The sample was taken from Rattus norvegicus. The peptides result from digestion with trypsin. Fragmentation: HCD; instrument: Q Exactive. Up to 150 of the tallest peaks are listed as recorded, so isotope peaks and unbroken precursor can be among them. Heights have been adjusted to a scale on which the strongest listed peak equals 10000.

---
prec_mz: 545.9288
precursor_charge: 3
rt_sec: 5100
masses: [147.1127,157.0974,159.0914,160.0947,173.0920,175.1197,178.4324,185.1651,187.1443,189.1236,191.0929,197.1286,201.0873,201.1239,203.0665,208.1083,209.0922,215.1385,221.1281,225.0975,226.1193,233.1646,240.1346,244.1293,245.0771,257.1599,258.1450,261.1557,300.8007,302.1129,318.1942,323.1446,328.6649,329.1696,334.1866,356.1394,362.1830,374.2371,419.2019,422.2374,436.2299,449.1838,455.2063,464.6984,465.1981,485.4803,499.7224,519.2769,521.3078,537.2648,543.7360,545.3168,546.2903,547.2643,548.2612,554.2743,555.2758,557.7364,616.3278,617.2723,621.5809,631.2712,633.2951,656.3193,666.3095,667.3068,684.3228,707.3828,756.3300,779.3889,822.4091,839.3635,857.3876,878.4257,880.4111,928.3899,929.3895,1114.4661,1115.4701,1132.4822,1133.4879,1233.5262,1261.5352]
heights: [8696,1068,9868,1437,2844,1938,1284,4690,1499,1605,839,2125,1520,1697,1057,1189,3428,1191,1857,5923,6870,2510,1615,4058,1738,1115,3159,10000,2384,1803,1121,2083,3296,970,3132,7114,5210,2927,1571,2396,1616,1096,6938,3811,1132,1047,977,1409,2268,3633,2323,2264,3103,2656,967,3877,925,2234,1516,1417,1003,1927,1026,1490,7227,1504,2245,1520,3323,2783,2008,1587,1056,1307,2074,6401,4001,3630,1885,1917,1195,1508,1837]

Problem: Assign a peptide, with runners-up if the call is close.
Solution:
1. SHMVVSDTLEDFQK (prob. 0.99)

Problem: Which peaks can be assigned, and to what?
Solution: {"147.1127": "y(1)", "666.3095": "y(5)", "356.1394": "b(3)", "455.2063": "b(4)", "225.0975": "b(2)", "554.2743": "b(5)", "537.2648": "y(4)", "756.3300": "b(7)", "258.1450": "y(2)-NH3", "779.3889": "y(6)", "422.2374": "y(3)", "839.3635": "b(8)-H2O", "667.3068": "y(5)+i", "257.1599": "y(2)-H2O", "857.3876": "b(8)", "555.2758": "b(5)+i"}

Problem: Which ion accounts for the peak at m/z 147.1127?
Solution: m/z 147.1127 = y(1); the last residue (K), charge 1+.

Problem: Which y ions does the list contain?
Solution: y1, y3, y4, y5 and y6.

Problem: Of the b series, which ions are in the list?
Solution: b2, b3, b4, b5, b7 and b8.